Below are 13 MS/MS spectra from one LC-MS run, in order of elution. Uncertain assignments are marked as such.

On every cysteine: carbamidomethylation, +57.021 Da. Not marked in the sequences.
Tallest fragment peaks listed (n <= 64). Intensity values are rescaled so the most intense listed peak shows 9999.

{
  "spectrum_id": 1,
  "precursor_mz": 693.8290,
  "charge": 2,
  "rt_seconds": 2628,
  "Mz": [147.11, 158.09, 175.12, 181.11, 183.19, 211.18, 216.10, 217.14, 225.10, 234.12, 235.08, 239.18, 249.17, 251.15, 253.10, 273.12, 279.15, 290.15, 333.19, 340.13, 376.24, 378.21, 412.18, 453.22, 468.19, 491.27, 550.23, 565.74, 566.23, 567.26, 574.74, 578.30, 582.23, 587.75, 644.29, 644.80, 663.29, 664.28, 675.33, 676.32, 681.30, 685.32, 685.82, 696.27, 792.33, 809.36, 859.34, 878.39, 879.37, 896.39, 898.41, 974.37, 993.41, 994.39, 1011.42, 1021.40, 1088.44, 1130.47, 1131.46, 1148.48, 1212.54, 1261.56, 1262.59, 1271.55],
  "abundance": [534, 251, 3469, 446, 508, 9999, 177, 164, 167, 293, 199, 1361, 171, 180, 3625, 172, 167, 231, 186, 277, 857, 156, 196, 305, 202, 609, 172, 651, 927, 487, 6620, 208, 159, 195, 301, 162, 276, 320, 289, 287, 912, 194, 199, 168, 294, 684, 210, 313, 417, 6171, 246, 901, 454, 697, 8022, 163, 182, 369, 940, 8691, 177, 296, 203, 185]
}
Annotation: {"y1": 175.12, "y2": 290.15, "y3": 453.22, "y4": 567.26, "y5": 681.30, "y6": 809.36, "y7": 896.39, "y8": 1011.42, "y9": 1148.48, "y9^2": 574.74, "y10": 1261.56, "b2": 239.18, "b3": 376.24, "b4": 491.27, "b5": 578.30, "b10": 1212.54, "y1-NH3": 158.09, "y2-NH3": 273.12, "y4-NH3": 550.23, "y5-H2O": 663.29, "y5-NH3": 664.28, "y6-NH3": 792.33, "y7-H2O": 878.39, "y7-NH3": 879.37, "y8-H2O": 993.41, "y8-NH3": 994.39, "y9-H2O": 1130.47, "y9-NH3": 1131.46, "y9-H2O^2": 565.74, "y9-NH3^2": 566.23, "a2": 211.18, "prec-NH3^2": 685.32, "SQ internal": 216.10, "HD-CO internal": 225.10, "IH internal": 251.15, "HD internal": 253.10, "HDS internal": 340.13, "HDSQ internal": 468.19, "prec-NH3^2 M+1": 685.82}
Top candidate: (+26)-VIHDSQNNYDR 85% or another sequence or form 15%
Modifications: an acetaldehyde adduct on the N-terminus | Monoisotopic mass: 1385.6324 Da | Share of listed intensity explained: 90% | Protein's organism: Bombyx mori | Observed mass: 1385.643 Da

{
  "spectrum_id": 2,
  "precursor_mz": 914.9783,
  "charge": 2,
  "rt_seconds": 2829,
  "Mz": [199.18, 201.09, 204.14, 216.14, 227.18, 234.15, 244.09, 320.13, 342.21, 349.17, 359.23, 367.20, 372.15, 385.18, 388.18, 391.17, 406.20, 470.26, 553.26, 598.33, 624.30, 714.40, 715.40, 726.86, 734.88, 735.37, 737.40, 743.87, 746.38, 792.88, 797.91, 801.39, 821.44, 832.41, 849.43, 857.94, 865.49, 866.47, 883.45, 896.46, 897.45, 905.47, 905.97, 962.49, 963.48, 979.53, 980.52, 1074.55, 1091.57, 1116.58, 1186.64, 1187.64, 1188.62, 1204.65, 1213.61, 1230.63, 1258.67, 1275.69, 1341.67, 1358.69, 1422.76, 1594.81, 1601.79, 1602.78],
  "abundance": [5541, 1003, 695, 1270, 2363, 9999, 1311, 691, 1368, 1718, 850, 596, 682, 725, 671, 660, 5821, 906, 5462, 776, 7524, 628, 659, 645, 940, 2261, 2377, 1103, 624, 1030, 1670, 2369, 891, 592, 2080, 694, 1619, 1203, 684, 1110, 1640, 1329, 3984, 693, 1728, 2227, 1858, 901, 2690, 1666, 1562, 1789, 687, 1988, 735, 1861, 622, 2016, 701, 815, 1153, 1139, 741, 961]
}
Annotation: {"y2": 234.15, "y3": 349.17, "y4": 406.20, "y5": 553.26, "y6": 624.30, "y7": 737.40, "y8": 865.49, "y9": 979.53, "y10": 1116.58, "y11": 1230.63, "y12": 1358.69, "y13^2": 743.87, "y14": 1601.79, "y14^2": 801.39, "y15^2": 857.94, "b2": 227.18, "b3": 342.21, "b4": 470.26, "b5": 598.33, "b7": 849.43, "b8": 963.48, "b9": 1091.57, "b10": 1204.65, "b11": 1275.69, "b12": 1422.76, "b14": 1594.81, "b14^2": 797.91, "y2-H2O": 216.14, "y4-H2O": 388.18, "y9-NH3": 962.49, "y11-NH3": 1213.61, "y12-NH3": 1341.67, "y13-H2O^2": 734.88, "y13-NH3^2": 735.37, "y14-NH3^2": 792.88, "b9-NH3": 1074.55, "b10-H2O": 1186.64, "b10-NH3": 1187.64, "b11-NH3": 1258.67, "b15-H2O^2": 832.41, "a2": 199.18, "a7": 821.44, "prec-H2O^2": 905.47, "prec-NH3^2": 905.97, "DQ internal": 244.09, "FGD internal": 320.13, "DQQ internal": 372.15, "AFGD internal": 391.17}
Top candidate: LIDQQNHNKIAFGDSK selected as M+1 99%
Modifications: none | Monoisotopic mass: 1826.9275 Da | Share of listed intensity explained: 87% | Observed mass: 1827.942 Da (M+1 peak)

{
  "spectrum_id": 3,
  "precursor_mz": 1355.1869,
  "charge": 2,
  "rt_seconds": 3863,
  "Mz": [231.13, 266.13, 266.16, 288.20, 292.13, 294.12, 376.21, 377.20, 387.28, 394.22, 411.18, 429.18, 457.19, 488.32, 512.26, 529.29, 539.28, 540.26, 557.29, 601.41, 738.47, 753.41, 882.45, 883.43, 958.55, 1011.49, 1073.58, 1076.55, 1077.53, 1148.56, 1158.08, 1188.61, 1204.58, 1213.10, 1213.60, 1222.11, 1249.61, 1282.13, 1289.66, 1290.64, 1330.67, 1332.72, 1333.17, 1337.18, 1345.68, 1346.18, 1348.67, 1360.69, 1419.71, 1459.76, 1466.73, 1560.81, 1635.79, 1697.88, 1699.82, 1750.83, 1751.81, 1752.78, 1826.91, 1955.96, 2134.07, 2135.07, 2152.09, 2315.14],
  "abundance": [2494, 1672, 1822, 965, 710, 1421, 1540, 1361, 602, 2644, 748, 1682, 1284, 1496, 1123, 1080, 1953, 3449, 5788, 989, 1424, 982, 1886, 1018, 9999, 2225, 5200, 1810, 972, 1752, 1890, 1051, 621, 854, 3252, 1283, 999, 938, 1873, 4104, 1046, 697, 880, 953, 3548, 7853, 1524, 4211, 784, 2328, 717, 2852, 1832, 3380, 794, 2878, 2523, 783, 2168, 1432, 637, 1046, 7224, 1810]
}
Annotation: {"y2": 288.20, "y3": 387.28, "y4": 488.32, "y5": 601.41, "y6": 738.47, "y8": 958.55, "y9": 1073.58, "y10": 1188.61, "y11": 1289.66, "y12": 1360.69, "y13": 1459.76, "y14": 1560.81, "y15": 1697.88, "y16": 1826.91, "y17": 1955.96, "y19": 2152.09, "y19^2": 1076.55, "y20": 2315.14, "y20^2": 1158.08, "y21^2": 1222.11, "y22^2": 1290.64, "b2": 266.16, "b3": 394.22, "b4": 557.29, "b6": 753.41, "b7": 882.45, "b8": 1011.49, "b9": 1148.56, "b10": 1249.61, "b11": 1348.67, "b12": 1419.71, "b14": 1635.79, "b15": 1750.83, "y19-H2O": 2134.07, "y19-NH3": 2135.07, "y21-H2O^2": 1213.10, "y21-NH3^2": 1213.60, "y22-NH3^2": 1282.13, "b3-H2O": 376.21, "b3-NH3": 377.20, "b4-H2O": 539.28, "b4-NH3": 540.26, "b11-H2O": 1330.67, "a4": 529.29, "prec-H2O^2": 1345.68, "prec-NH3^2": 1346.18, "HQ internal": 266.13, "QY internal": 292.13}
Top candidate: KHQYPVEEHTVATDDGYHLTVLR selected as M+1 99%
Modifications: none | Monoisotopic mass: 2707.3354 Da | Share of listed intensity explained: 86% | Protein's organism: Bombyx mori | Observed mass: 2708.359 Da (M+1 peak)

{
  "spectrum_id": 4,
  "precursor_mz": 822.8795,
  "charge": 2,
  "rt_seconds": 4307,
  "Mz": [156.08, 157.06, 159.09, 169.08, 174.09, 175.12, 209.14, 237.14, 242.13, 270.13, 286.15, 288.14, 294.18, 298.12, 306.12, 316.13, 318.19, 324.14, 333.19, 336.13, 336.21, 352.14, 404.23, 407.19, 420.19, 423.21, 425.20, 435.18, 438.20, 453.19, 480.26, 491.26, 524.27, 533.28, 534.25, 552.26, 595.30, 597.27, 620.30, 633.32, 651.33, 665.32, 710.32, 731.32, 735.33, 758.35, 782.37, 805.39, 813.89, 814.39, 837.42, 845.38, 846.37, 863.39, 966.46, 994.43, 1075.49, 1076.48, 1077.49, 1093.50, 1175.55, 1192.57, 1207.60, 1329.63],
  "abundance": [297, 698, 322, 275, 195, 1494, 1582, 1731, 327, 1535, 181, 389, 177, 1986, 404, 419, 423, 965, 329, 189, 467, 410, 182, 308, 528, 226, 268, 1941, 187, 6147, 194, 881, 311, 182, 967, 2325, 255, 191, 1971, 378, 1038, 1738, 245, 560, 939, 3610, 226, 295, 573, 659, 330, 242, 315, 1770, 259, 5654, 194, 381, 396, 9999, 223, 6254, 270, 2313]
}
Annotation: {"y1": 175.12, "y3": 404.23, "y4": 491.26, "y5": 620.30, "y6": 735.33, "y7": 863.39, "y8": 994.43, "y9": 1093.50, "y10": 1192.57, "y11": 1329.63, "y11^2": 665.32, "b2": 316.13, "b3": 453.19, "b4": 552.26, "b5": 651.33, "b6": 782.37, "y2-NH3": 286.15, "y7-H2O": 845.38, "y7-NH3": 846.37, "y9-H2O": 1075.49, "y9-NH3": 1076.48, "y10-NH3": 1175.55, "b2-H2O": 298.12, "b3-H2O": 435.18, "b4-H2O": 534.25, "b5-H2O": 633.32, "a2": 288.14, "a3": 425.20, "a4": 524.27, "HV-CO internal": 209.14, "HV internal": 237.14, "HVV internal": 336.21, "WHV internal": 423.21, "imm. W": 159.09, "y9-NH3 M+1": 1077.49}
Top candidate: (ac)-SWHVVMQDESTQR 85% or another sequence or form 15%
Modifications: acetylation on the N-terminus | Monoisotopic mass: 1643.7362 Da | Share of listed intensity explained: 79% | Observed mass: 1643.744 Da

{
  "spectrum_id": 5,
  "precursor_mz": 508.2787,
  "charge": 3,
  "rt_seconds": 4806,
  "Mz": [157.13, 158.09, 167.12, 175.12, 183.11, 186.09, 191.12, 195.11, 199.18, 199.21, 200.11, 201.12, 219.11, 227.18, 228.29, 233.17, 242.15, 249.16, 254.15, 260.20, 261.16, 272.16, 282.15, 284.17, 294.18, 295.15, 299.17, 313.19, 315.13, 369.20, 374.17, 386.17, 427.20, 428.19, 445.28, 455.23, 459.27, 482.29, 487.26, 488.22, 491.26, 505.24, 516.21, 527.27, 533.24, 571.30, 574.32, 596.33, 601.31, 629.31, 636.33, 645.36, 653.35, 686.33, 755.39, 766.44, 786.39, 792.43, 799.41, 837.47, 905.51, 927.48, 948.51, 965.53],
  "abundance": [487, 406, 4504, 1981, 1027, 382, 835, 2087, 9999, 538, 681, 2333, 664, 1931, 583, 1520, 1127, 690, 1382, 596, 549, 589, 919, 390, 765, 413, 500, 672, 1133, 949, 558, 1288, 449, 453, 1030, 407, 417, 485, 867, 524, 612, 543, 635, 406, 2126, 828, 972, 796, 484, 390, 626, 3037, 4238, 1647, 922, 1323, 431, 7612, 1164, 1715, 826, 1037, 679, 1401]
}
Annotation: no assignments
Top candidate: no reliable match
Observed mass: 1521.814 Da

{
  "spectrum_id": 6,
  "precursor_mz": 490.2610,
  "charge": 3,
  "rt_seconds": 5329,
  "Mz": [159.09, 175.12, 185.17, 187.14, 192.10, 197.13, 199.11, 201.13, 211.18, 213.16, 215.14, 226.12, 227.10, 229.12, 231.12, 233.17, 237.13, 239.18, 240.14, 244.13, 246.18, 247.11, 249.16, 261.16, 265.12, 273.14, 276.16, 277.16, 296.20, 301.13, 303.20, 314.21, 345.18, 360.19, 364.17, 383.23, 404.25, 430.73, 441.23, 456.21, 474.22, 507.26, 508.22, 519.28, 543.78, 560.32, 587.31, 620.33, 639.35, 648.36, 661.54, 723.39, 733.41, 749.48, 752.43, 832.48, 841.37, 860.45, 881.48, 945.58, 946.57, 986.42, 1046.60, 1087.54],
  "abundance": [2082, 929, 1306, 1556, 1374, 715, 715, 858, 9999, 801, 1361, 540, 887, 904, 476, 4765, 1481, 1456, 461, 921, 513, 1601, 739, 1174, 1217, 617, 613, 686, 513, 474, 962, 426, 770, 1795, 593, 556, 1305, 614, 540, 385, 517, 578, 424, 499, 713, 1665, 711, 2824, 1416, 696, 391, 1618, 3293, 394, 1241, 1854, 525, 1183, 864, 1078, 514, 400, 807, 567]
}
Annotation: {"y2": 246.18, "y3": 303.20, "y5": 560.32, "y6": 723.39, "y7": 860.45, "y7^2": 430.73, "y9^2": 543.78, "b2": 239.18, "b3": 296.20, "b4": 383.23, "a2": 211.18, "imm. W": 159.09}
Top candidate: (+26)-VIGSPEHYAWGVK 80% or another sequence or form 20%
Observed mass: 1467.761 Da

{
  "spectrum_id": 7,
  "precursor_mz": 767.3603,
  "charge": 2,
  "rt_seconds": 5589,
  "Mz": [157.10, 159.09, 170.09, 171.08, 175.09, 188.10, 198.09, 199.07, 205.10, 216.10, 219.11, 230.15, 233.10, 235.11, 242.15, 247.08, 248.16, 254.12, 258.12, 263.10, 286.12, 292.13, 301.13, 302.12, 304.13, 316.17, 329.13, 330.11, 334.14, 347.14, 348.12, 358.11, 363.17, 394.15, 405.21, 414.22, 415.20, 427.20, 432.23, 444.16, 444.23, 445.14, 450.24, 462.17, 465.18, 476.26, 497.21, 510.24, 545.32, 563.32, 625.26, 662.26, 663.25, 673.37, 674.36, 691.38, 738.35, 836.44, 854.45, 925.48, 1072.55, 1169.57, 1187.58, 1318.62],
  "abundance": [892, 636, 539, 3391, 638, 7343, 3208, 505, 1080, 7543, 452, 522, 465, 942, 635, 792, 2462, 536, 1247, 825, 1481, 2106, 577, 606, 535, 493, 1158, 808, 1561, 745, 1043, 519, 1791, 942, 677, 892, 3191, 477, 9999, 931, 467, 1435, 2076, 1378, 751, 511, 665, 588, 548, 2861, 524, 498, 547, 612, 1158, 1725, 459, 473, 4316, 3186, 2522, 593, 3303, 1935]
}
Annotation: {"y2": 248.16, "y3": 450.24, "y4": 563.32, "y5": 691.38, "y6": 854.45, "y7": 925.48, "y8": 1072.55, "y9": 1187.58, "y10": 1318.62, "b2": 216.10, "b3": 347.14, "b4": 462.17, "y2-H2O": 230.15, "y3-H2O": 432.23, "y4-H2O": 545.32, "y5-H2O": 673.37, "y5-NH3": 674.36, "y6-H2O": 836.44, "y9-H2O": 1169.57, "b2-H2O": 198.09, "b2-NH3": 199.07, "b3-H2O": 329.13, "b3-NH3": 330.11, "b4-H2O": 444.16, "b4-NH3": 445.14, "b6-H2O": 662.26, "b6-NH3": 663.25, "a2": 188.10, "TM-CO internal": 205.10, "FA internal": 219.11, "TM internal": 233.10, "AY internal": 235.11, "QL internal": 242.15, "MD internal": 247.08, "DF internal": 263.10, "W(ox)T-H2O internal": 286.12, "YQ internal": 292.13, "W(ox)T internal": 304.13, "LW(ox) internal": 316.17, "DFA internal": 334.14, "TMD internal": 348.12, "AYQ internal": 363.17, "MDF internal": 394.15, "YQL internal": 405.21, "QLW(ox) internal": 444.23, "MDFA internal": 465.18, "AYQL internal": 476.26, "DFAY internal": 497.21, "FAYQ internal": 510.24, "imm. W": 159.09}
Top candidate: NTMDFAYQLW(ox)TK 90%
Modifications: oxidation on W10 | Monoisotopic mass: 1532.6970 Da | Share of listed intensity explained: 85% | Observed mass: 1532.706 Da

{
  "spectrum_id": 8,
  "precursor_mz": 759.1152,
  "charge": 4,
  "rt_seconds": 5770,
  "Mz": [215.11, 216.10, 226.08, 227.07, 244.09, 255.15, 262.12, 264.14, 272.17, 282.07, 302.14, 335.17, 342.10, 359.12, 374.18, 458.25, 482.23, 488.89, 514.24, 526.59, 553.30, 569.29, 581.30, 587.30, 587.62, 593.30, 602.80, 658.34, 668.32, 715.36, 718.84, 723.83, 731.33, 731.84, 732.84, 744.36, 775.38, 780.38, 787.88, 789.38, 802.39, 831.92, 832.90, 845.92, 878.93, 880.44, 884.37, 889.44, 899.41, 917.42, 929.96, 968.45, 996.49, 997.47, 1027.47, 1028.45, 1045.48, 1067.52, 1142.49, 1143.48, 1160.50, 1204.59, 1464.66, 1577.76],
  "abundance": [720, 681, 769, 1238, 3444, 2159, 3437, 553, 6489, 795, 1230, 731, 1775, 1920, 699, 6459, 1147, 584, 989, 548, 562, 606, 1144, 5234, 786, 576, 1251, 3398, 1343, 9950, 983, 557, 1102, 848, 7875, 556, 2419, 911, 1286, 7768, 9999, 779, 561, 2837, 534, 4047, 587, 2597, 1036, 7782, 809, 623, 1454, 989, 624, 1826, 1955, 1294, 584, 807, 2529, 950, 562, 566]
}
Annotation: {"y2": 272.17, "y3": 458.25, "y4": 587.30, "y5": 658.34, "y6": 715.36, "y7": 802.39, "y8": 917.42, "y9": 1045.48, "y10": 1160.50, "b13^2": 787.88, "y2-NH3": 255.15, "y4-H2O": 569.29, "y8-H2O": 899.41, "y9-H2O": 1027.47, "y9-NH3": 1028.45, "y9-H2O^2": 514.24, "y10-H2O": 1142.49, "y10-NH3": 1143.48, "b15-H2O^2": 878.93, "VD internal": 215.11, "SGA internal": 216.10, "DQ internal": 244.09, "SVD internal": 302.14, "DQD internal": 359.12, "MEL internal": 374.18}
Top candidate: QKAEVYSHVHMELISVDQDSGAEWPR, carrying a sodium ion in place of a proton (+21.982 Da) at an undetermined site 40% or another sequence or form 60%
Observed mass: 3032.432 Da

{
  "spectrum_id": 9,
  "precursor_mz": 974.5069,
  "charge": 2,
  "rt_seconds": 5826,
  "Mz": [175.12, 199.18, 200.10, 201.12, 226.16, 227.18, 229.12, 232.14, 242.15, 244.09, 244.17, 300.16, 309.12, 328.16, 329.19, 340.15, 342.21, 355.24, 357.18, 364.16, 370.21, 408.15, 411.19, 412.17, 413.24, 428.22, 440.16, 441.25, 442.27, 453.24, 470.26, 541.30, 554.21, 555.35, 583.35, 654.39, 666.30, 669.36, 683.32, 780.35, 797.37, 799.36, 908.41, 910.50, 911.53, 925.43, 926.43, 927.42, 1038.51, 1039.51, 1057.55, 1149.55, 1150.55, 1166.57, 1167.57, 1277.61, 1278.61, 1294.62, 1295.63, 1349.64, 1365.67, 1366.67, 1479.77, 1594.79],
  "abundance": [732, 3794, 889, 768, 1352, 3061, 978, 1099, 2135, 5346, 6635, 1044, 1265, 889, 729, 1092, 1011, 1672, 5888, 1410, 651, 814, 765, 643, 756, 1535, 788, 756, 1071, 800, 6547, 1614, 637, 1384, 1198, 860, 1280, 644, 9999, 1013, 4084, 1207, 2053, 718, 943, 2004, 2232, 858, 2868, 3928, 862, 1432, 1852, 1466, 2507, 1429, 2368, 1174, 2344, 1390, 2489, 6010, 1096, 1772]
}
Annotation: {"y2": 244.17, "y6": 683.32, "y7": 797.37, "y8": 925.43, "y9": 1038.51, "y10": 1166.57, "y11": 1294.62, "y12": 1365.67, "b2": 227.18, "b3": 355.24, "b4": 470.26, "b5": 583.35, "b6": 654.39, "y2-H2O": 226.16, "y8-NH3": 908.41, "y10-NH3": 1149.55, "y11-NH3": 1277.61, "b4-NH3": 453.24, "a2": 199.18, "a4": 442.27, "a5": 555.35, "AQ internal": 200.10, "DI-CO internal": 201.12, "DI internal": 229.12, "LQ internal": 242.15, "QD internal": 244.09, "DIA internal": 300.16, "NPN(-nh3) internal": 309.12, "AQQ internal": 328.16, "LQD internal": 357.18, "QQL internal": 370.21, "QDIA internal": 428.22, "PN(-nh3)NM internal": 440.16, "IAQQ internal": 441.25, "y8 M+1": 926.43, "y10-NH3 M+1": 1150.55}
Top candidate: ILQDIAQQLQNPN(-nh3)NMPK 35% or ILQDIAQQLQNPNN(-nh3)MPK 35% or another sequence or form 30%
Observed mass: 1946.999 Da

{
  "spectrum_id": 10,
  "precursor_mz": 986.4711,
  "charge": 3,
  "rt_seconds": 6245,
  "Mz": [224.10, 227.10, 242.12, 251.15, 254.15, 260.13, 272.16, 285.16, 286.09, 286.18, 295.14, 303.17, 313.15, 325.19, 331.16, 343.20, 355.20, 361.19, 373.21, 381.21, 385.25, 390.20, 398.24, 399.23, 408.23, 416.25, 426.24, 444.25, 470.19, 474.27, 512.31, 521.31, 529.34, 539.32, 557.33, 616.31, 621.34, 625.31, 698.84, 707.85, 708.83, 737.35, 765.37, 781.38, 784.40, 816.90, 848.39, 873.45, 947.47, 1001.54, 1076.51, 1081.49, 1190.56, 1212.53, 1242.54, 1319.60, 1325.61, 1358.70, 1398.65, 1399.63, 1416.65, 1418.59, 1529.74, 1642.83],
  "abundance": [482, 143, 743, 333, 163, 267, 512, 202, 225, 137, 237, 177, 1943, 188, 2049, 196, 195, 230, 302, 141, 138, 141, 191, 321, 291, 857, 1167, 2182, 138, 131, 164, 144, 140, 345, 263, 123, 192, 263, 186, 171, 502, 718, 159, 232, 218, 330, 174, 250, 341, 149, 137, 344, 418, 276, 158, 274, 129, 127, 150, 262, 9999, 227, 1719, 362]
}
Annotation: {"y3": 390.20, "y6": 737.35, "y9": 1081.49, "y10": 1212.53, "y11": 1325.61, "b2": 251.15, "b13^2": 707.85, "b14^2": 781.38, "b15^2": 816.90, "b16^2": 873.45, "y7-NH3": 848.39, "b12-H2O^2": 625.31, "b13-H2O^2": 698.84}
Top candidate: LHYIGHSQ(deam)GATTFFALMSEQPSYNEK 75% or another sequence or form 25%
Observed mass: 2956.391 Da

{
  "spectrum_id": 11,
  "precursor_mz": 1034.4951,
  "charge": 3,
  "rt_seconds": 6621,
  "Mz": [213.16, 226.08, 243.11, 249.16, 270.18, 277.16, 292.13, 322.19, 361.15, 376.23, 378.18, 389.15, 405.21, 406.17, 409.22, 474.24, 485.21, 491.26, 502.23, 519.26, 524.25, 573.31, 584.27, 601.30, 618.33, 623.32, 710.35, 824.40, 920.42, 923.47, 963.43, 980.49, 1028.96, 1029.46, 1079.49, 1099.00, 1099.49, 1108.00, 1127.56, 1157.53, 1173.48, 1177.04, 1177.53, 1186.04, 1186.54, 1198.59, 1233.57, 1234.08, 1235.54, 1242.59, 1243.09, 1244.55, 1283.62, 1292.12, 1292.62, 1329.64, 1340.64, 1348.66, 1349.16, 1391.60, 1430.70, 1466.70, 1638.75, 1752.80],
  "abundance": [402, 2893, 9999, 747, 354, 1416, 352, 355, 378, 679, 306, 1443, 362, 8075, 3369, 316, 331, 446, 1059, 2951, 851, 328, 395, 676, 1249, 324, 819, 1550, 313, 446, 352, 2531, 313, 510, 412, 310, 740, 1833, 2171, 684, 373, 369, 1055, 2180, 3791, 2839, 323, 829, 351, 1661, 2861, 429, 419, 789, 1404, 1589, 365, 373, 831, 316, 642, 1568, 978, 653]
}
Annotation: {"y2": 322.19, "y3": 409.22, "y4": 524.25, "y5": 623.32, "y6": 710.35, "y7": 824.40, "y8": 923.47, "y9": 980.49, "y10": 1127.56, "y11": 1198.59, "y12": 1329.64, "y13": 1466.70, "y15": 1638.75, "y16": 1752.80, "y18^2": 1028.96, "y19^2": 1079.49, "y20^2": 1108.00, "y21^2": 1157.53, "y22^2": 1186.04, "y23^2": 1242.59, "y24^2": 1292.12, "y25^2": 1348.66, "b2": 243.11, "b3": 406.17, "b4": 519.26, "b5": 618.33, "y17-NH3^2": 963.43, "y20-H2O^2": 1099.00, "y20-NH3^2": 1099.49, "y22-H2O^2": 1177.04, "y22-NH3^2": 1177.53, "y23-H2O^2": 1233.57, "y23-NH3^2": 1234.08, "y24-NH3^2": 1283.62, "b2-NH3": 226.08, "b3-NH3": 389.15, "b4-NH3": 502.23, "b5-NH3": 601.30, "a3": 378.18, "a4": 491.26, "LV internal": 213.16, "YL-CO internal": 249.16, "VLG internal": 270.18, "YL internal": 277.16, "QY internal": 292.13, "YLV internal": 376.23, "QYL internal": 405.21, "y18^2 M+1": 1029.46, "y22^2 M+1": 1186.54, "y23^2 M+1": 1243.09, "y24^2 M+1": 1292.62, "y25^2 M+1": 1349.16}
Top candidate: NQYLVLGVGTNW(kyn)NGDHMAFGVNSVDSFR 85% or another sequence or form 15%
Modifications: oxidation to kynurenine on W12 | Monoisotopic mass: 3100.4461 Da | Share of listed intensity explained: 94% | Observed mass: 3100.463 Da

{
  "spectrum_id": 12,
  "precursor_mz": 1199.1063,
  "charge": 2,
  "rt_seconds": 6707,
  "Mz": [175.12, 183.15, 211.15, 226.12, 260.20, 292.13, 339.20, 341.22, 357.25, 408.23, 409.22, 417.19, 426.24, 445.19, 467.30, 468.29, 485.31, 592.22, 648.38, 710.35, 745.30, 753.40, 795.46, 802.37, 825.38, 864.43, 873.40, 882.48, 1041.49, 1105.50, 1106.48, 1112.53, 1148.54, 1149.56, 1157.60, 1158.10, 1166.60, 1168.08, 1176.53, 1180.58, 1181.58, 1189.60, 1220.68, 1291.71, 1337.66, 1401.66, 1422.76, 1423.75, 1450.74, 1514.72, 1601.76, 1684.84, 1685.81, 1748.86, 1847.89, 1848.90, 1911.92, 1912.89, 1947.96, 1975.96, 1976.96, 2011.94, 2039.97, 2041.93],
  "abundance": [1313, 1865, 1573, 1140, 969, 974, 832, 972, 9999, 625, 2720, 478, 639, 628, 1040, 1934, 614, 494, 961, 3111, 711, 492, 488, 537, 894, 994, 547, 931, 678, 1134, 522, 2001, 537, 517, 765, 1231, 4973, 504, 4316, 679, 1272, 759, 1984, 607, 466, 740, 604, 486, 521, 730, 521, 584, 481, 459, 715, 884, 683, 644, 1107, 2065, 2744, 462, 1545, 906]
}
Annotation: {"y2": 260.20, "y3": 357.25, "y4": 485.31, "y5": 648.38, "y6": 795.46, "y7": 882.48, "y11": 1220.68, "y12": 1291.71, "y13": 1422.76, "b9": 1106.48, "b17": 1912.89, "y4-H2O": 467.30, "y4-NH3": 468.29, "y14-H2O^2": 753.40, "b17-CH4SO": 1848.90, "b18-CH4SO": 1976.96, "APG internal": 226.12, "PGALS internal": 426.24}
Top candidate: (carb)-M(ox)RDMPIATMAPGALSFYQPLK 30% or (carb)-MRDM(ox)PIATMAPGALSFYQPLK 5% or another sequence or form 65%
Observed mass: 2396.198 Da

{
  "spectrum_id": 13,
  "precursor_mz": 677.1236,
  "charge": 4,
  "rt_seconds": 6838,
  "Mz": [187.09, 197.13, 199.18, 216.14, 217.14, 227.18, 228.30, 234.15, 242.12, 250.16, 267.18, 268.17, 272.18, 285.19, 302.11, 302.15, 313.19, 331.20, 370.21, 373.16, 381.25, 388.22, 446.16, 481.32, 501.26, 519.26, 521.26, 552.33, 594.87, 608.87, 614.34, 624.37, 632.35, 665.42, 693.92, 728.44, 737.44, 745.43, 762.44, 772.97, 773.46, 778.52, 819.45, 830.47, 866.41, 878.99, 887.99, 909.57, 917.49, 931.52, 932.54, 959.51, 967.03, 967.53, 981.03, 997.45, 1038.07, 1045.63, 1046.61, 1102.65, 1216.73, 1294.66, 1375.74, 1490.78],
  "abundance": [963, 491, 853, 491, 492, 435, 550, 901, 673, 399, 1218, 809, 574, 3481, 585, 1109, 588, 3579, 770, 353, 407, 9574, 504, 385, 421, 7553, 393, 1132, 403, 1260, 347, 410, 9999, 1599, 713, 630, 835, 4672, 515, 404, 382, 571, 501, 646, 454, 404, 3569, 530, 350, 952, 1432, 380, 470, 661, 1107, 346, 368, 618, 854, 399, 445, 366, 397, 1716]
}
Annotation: {"y2": 234.15, "y3": 331.20, "y4": 388.22, "y5": 519.26, "y6": 632.35, "y7": 745.43, "y8": 931.52, "b2": 285.19, "b4": 481.32, "b7": 778.52, "b8": 909.57, "b10^2": 552.33, "b11": 1216.73, "b11^2": 608.87, "b12^2": 665.42, "b13^2": 693.92, "b14^2": 737.44, "b15^2": 772.97, "b16^2": 830.47, "b17^2": 887.99, "b18^2": 981.03, "y2-H2O": 216.14, "y3-H2O": 313.19, "y4-H2O": 370.21, "y5-H2O": 501.26, "y6-H2O": 614.34, "b2-H2O": 267.18, "b2-NH3": 268.17, "b7-NH3^2": 381.25, "b14-H2O^2": 728.44, "b17-H2O^2": 878.99, "PV internal": 197.13, "LL-CO internal": 199.18, "LL internal": 227.18, "GPS internal": 242.12, "LMG internal": 302.15, "MGPS internal": 373.16}
Top candidate: KK(fo)PVALLMHGLLGSADDWLLMGPSK 60% or (fo)-KKPVALLMHGLLGSADDWLLMGPSK 20% or K(fo)KPVALLMHGLLGSADDWLLMGPSK 10%
Protein's organism: Bombyx mori | Observed mass: 2704.465 Da

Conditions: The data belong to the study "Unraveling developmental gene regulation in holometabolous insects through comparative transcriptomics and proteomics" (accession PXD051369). The sample is from Bombyx mori. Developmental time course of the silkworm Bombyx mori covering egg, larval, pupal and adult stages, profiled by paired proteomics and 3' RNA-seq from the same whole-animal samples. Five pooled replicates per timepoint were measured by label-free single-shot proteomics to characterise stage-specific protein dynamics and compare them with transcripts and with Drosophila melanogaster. Sample details: material: whole animal; time: egg, freshly laid (white); stage: egg. Protease for the digest: trypsin. The peptide ions were fragmented by HCD; the mass spectrometer was Orbitrap Exploris 480.